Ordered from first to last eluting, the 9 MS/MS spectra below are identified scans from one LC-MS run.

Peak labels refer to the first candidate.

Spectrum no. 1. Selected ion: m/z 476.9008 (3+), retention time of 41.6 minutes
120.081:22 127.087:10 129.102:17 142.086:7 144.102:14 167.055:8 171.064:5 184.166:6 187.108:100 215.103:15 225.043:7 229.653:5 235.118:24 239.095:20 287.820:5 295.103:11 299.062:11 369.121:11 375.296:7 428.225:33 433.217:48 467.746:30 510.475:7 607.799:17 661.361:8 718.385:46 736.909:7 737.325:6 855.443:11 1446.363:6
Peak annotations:
- y7, 661.36
- y8, 718.39
- y9, 855.44
- y9^2, 428.23
- y12^2, 607.80
- b2, 215.10
- y10-18^2, 467.75
- a2, 187.11
- internal PH, 235.12
- immonium F, 120.08
Putative peptide: DVFDPHGTLSGGAR 90%
Chemical formula: C61H93N19O21
Intensity explained: 58%
Backbone bonds with an ion: 4 of 13
Protein match: Structural maintenance of chromosomes protein 2 (SMC2, O95347)

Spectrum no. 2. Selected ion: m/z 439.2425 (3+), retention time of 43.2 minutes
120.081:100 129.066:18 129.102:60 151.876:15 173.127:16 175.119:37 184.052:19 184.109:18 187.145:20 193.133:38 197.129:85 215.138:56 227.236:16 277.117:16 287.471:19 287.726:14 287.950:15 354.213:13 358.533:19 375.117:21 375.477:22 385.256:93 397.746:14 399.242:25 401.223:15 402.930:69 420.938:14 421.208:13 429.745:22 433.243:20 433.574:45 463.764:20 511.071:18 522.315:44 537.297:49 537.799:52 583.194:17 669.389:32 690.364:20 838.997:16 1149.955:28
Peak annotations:
- y1, 175.12
- y3, 385.26
- y3^2, 193.13
- y4, 522.32
- y5, 669.39
- y6^2, 399.24
- y7^2, 463.76
- y8^2, 537.30
- y8^3, 358.53
- a2, 215.14
- prec-18^3, 433.24
- internal FE, 277.12
- immonium F, 120.08
- y8^2 isotope, 537.80
Putative peptide: EIFEKFHPIR 99%
Chemical formula: C63H94N16O15
Intensity explained: 48%
Backbone bonds with an ion: 7 of 9
Protein match: NADH dehydrogenase [ubiquinone] 1 subunit C2 (NDUFC2, O95298)

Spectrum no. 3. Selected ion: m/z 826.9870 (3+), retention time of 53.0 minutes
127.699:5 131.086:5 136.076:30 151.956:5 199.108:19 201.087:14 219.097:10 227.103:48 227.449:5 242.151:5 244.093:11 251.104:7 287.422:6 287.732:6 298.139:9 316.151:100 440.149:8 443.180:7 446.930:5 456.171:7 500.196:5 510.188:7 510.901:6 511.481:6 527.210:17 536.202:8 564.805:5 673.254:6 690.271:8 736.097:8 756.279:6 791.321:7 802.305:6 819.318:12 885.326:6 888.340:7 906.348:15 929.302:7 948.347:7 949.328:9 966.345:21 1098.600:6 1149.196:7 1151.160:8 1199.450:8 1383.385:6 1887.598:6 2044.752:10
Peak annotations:
- y2, 219.10
- y3, 316.15
- b4, 456.17
- b5, 527.21
- b6, 690.27
- b7, 819.32
- b8, 966.35
- y2-18, 201.09
- y3-18, 298.14
- b5-17, 510.19
- b6-17, 673.25
- b8-18, 948.35
- b8-17, 949.33
- a7, 791.32
- internal EP-28, 199.11
- internal EP, 227.10
- internal NE, 244.09
- internal YEM[Oxidation], 440.15
- internal PSEEG, 500.20
- immonium Y, 136.08
Putative peptide: PDNEAYEM[Oxidation]PSEEGYQDYEPEA 90%
Chemical formula: C105H143N23O45S
Intensity explained: 66%
Backbone bonds with an ion: 7 of 20
Protein match: Alpha-synuclein (SNCA, P37840)

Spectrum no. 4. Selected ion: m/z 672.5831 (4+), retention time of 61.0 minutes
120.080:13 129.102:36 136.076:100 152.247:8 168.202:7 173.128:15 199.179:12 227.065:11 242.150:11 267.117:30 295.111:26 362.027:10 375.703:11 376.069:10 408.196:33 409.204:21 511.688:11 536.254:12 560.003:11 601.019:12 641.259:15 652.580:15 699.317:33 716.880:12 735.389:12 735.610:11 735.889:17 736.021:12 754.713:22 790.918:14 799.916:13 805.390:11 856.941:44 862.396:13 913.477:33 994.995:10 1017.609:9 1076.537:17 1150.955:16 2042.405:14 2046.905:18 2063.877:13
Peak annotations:
- y3, 409.20
- y12^2, 735.39
- y13^2, 799.92
- y14^2, 856.94
- y15^2, 913.48
- y16^2, 995.00
- y17^2, 1076.54
- b2, 295.11
- b3, 408.20
- b4, 536.25
- b5, 699.32
- b6, 862.40
- y13-18^2, 790.92
- a2, 267.12
- internal LQ, 242.15
- immonium F, 120.08
- immonium Y, 136.08
- y12^2 isotope, 735.89
Putative peptide: M[Oxidation]FLQYYLNEQGDRVYTLKKFD 90%
Chemical formula: C124H183N29O36S
Intensity explained: 58%
Backbone bonds with an ion: 9 of 20
Protein match: H/ACA ribonucleoprotein complex subunit 3 (NOP10, Q9NPE3)

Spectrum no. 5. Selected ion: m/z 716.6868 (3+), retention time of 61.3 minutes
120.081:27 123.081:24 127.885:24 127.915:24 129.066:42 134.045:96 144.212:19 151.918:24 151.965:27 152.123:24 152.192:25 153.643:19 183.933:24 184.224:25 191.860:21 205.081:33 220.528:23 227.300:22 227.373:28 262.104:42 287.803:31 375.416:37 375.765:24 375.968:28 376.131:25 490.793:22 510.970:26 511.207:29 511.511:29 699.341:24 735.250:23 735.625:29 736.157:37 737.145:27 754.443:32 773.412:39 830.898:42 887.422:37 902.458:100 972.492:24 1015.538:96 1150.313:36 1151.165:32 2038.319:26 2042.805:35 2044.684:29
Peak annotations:
- y1, 134.05
- y2, 205.08
- y3, 262.10
- y7, 773.41
- y8, 902.46
- y9, 1015.54
- b7, 699.34
- b15^2, 830.90
- b16^2, 887.42
- b18^2, 972.49
Putative peptide: [Gln->pyro-Glu]-QKTGTAEM[Oxidation]SSILEERILGAD 90%
Chemical formula: C89H150N24O35S
Intensity explained: 35%
Backbone bonds with an ion: 9 of 19
Protein match: ATP synthase F(1) complex subunit alpha, mitochondrial (ATP5F1A, P25705)

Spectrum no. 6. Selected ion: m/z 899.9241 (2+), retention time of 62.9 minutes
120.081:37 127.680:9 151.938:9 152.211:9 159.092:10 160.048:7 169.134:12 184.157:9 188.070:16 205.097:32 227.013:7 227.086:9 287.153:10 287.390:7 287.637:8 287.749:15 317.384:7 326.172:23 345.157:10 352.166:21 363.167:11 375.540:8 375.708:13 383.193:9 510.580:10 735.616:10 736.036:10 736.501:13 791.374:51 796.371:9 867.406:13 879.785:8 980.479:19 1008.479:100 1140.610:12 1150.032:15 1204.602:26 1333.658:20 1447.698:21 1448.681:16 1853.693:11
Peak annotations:
- y1, 205.10
- y2, 352.17
- y7, 791.37
- b10, 1008.48
- b12, 1204.60
- b13, 1333.66
- b15, 1447.70
- b12-64, 1140.61
- a10, 980.48
- internal PVE, 326.17
- internal PVEG, 383.19
- immonium F, 120.08
- immonium W, 159.09
Putative peptide: RSGM[Oxidation]TTGSTLPVEGGFW 90%
Chemical formula: C78H119N21O26S
Intensity explained: 57%
Backbone bonds with an ion: 5 of 16
Protein match: L-xylulose reductase (DCXR, Q7Z4W1)

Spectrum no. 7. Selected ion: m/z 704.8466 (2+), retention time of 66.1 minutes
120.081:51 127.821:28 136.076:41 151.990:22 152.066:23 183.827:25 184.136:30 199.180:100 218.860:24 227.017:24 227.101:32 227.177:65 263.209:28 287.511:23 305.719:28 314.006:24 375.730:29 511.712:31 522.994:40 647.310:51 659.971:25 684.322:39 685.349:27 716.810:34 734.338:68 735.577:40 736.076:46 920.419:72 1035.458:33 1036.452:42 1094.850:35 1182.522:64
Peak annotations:
- y7, 647.31
- y8, 734.34
- y9, 920.42
- y10, 1035.46
- y11, 1182.52
- b2, 227.18
- a2, 199.18
- immonium F, 120.08
- y10 isotope, 1036.45
Putative peptide: LLFDWSGTGRADA 90%
Chemical formula: C63H93N17O20
Intensity explained: 44%
Backbone bonds with an ion: 5 of 12
Protein match: UL16-binding protein 3 (ULBP3, Q9BZM4)

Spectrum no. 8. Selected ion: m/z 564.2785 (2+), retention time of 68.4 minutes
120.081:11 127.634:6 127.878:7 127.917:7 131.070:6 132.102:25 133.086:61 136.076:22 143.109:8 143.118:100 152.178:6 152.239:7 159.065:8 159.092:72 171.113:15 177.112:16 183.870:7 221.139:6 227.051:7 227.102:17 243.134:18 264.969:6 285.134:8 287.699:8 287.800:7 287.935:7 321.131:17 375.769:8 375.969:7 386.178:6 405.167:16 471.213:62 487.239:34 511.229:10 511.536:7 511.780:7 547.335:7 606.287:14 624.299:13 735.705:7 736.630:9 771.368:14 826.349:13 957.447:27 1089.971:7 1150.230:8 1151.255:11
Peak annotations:
- y1, 132.10
- y4, 487.24
- y5, 624.30
- y6, 771.37
- y7, 957.45
- b2, 171.11
- y2-18, 243.13
- y5-18, 606.29
- a2, 143.12
- internal PE, 227.10
- internal FH, 285.13
- internal WFH, 471.21
- internal FHPE, 511.23
- immonium F, 120.08
- immonium W, 159.09
Putative peptide: GLWFHPEEL 99%
Chemical formula: C55H74N12O14
Intensity explained: 57%
Backbone bonds with an ion: 5 of 8
Protein match: Nucleoside diphosphate kinase A (NME1, P15531)

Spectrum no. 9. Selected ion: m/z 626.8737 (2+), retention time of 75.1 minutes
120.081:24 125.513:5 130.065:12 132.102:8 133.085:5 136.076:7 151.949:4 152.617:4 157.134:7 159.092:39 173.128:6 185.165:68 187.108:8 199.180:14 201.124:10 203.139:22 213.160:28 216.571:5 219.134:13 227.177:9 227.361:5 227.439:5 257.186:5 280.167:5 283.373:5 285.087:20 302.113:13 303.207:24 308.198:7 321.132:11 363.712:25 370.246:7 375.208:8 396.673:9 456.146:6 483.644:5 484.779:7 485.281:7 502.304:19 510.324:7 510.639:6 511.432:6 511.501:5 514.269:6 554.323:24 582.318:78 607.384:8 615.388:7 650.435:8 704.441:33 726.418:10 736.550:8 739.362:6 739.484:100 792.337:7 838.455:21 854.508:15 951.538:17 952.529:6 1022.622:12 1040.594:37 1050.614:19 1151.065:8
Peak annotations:
- y2, 203.14
- y7, 739.48
- y7^2, 370.25
- y8, 854.51
- y9, 1040.59
- b2, 213.16
- b4, 514.27
- b7, 838.46
- b8, 951.54
- b9, 1050.61
- a2, 185.17
- a9, 1022.62
- internal PARLVL, 650.44
- immonium W, 159.09
Putative peptide: LVWDPARLVLA 99%
Chemical formula: C60H97N15O14
Intensity explained: 42%
Backbone bonds with an ion: 6 of 10
Protein match: Gamma-aminobutyric acid receptor subunit alpha-2 (GABRA2, P47869)

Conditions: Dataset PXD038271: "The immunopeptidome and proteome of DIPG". Organism(s): Homo sapiens. Immunopeptidomics of patient-derived diffuse intrinsic pontine glioma (DIPG) cell lines to find HLA class I-presented peptide targets for immunotherapy. Four HLA-A*02:01-positive cell lines were lysed and HLA complexes captured sequentially, first with the anti-HLA-A2 antibody BB7.2, then with the pan class I antibody W6/32, giving one run per antibody per line. Cell pellets lysed in IGEPAL buffer; serial immunoaffinity capture (BB7.2 then W6/32); acid elution, 5 kDa filter, C18 desalting, iRT spike; nanoLC-MS/MS on Q Exactive Plus, DDA, HCD. The sample: strain: SU-DIPG27; material: cultured cells; health: diffuse intrinsic pontine glioma; medium: tumor stem medium; extract: HLA-A2 peptide pull-down (BB7.2); method: Q Exactive Plus, nanoLC-MS/MS DDA. The experiment did not involve protease digestion of the sample. The method of fragmentation was HCD.